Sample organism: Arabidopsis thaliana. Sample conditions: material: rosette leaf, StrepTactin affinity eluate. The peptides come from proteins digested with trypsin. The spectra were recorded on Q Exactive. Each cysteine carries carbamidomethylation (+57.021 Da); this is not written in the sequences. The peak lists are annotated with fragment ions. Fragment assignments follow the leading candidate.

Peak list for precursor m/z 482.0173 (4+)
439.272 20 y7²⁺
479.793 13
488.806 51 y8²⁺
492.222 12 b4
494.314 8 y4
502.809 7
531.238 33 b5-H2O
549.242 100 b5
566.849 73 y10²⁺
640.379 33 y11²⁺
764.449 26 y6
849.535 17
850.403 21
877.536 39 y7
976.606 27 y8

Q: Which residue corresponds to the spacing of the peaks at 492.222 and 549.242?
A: The gap is 57.020, which matches glycine (G), residue mass 57.021.

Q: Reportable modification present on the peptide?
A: No, there is none to report.

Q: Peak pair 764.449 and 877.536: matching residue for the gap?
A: Peak-to-peak difference 113.087; matches leucine or isoleucine (L/I), residue mass 113.084.

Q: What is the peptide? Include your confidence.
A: {"HPQEGPFGVVINRPLHK": 0.99}

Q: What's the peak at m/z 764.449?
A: m/z 764.449 is due to y6, that is, the last 6 residues (NRPLHK), charge 1+.

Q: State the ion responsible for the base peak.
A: m/z 549.242 is b5: the first 5 residues (HPQEG), charge 1+.